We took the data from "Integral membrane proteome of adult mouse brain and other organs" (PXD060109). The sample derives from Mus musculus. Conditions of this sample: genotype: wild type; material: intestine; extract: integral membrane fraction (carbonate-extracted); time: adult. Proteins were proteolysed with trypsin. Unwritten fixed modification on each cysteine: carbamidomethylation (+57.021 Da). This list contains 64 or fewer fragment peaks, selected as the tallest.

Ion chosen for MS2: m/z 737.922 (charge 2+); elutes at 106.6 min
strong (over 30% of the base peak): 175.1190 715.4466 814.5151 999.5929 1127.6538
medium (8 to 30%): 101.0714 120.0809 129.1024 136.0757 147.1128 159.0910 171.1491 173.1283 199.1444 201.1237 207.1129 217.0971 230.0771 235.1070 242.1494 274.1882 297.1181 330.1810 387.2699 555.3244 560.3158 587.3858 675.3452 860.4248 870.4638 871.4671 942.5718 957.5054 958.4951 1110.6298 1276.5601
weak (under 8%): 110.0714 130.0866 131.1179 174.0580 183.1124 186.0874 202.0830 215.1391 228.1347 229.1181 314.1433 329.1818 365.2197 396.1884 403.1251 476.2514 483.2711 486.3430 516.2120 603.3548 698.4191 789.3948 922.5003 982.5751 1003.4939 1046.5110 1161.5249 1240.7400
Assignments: y1 at 175.1190, y2 at 274.1882, y3 at 387.2699, y4 at 486.3430, y5 at 587.3858, y6 at 715.4466, y7 at 814.5151, y8 at 942.5718, y9 at 999.5929, y10 at 1127.6538, y11 at 1240.7400, b2 at 235.1070, b4 at 476.2514, y6-NH3 at 698.4191, y9-NH3 at 982.5751, y10-NH3 at 1110.6298, y10-H2O²⁺ at 555.3244, b2-H2O at 217.0971, b3-H2O at 330.1810, a2 at 207.1129, internal SL-CO at 173.1283, internal SL-H2O at 183.1124, internal QG at 186.0874, internal SL at 201.1237, internal QV at 228.1347, internal LQ at 242.1494, internal QGQ at 314.1433, internal SLQ at 329.1818, imm(Q) at 101.0714, imm(F) at 120.0809
Putative peptide: FSLQGQVQTVLVR 99%
Molecular formula: C66H111N19O19
Monoisotopic mass: 1473.8304 Da
Explained intensity: 63%
Backbone bonds with an ion: 11 of 12
Protein: Transmembrane protein 82 (Tmem82, Q8R115)
Location: 259-271
Taxon: Mus musculus
Precursor neutral mass: 1473.829 Da